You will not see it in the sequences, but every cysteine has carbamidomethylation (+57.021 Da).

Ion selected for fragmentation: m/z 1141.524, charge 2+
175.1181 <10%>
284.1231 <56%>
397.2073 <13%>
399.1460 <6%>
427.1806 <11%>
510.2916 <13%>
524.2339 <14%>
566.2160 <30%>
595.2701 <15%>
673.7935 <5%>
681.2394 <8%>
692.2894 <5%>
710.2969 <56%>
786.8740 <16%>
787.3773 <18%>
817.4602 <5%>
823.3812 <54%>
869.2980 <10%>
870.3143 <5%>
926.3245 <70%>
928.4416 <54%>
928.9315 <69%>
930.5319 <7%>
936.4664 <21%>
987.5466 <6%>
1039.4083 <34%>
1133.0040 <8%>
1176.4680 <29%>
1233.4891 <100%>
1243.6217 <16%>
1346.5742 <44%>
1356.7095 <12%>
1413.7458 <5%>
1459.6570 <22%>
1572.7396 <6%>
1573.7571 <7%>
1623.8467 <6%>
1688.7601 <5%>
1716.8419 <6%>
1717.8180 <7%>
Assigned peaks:
mz,ion
175.12,y1 +R
566.22,y4 +CCA
681.24,y5 +D
869.30,y7 +GM
926.32,y8 +G
1039.41,y9 +I
1176.47,y10 +H
1233.49,y11 +G
1346.57,y12 +I
673.79,y12++
1459.66,y13 +L
1572.74,y14 +L
786.87,y14++
427.18,b4
524.23,b5 +P
595.27,b6 +A
710.30,b7 +D
823.38,b8 +L
936.47,b9 +L
1243.62,b12 +IGH
1356.71,b13 +I
1413.75,b14 +G
692.29,b7-H2O
1133.00,precursor-NH3++
284.12,int DPA
397.21,int LDPA
510.29,int PADLL
787.38,y14++ M+1
Candidate peptides:
  [Gln->pyro-Glu]-QSLDPADLLIGHIGGMDCCAR (99%)
Elemental formula: C94H152N28O32S3
Explained intensity: 79%
Backbone bonds with an ion: 14 of 20
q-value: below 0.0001
Precursor neutral mass: 2281.033 Da

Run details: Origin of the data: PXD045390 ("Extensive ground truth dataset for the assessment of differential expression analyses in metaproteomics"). Protein digestion was performed with trypsin. How were the spectra acquired? On Orbitrap Exploris 480, using HCD.